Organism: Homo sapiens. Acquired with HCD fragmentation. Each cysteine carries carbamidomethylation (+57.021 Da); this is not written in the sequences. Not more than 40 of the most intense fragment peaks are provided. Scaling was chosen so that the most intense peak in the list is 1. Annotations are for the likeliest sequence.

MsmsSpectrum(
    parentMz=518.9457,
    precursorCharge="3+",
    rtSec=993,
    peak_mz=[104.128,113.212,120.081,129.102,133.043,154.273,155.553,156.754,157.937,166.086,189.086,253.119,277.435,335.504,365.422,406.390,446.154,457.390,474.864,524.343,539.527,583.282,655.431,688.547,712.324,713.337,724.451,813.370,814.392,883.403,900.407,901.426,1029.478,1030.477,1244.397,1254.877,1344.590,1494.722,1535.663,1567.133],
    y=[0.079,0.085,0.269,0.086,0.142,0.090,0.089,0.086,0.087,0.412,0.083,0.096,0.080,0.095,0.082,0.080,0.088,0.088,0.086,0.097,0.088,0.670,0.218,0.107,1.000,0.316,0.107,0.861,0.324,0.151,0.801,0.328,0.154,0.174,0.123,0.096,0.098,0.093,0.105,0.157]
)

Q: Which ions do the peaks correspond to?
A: 166.086 (y_1 +F); 253.119 (y_2 +S); 583.282 (y_5 +SRS); 712.324 (y_6 +E); 813.370 (y_7 +T); 900.407 (y_8 +S); 655.431 (b_5); 724.451 (b_6-H2O); 189.086 (int ST); 120.081 (imm F)

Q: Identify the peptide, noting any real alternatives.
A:
- KRKLESTESRSSF (confidence 0.99)

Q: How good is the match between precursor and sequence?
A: The error is -0.6 ppm, given a calculated m/z of 518.9460.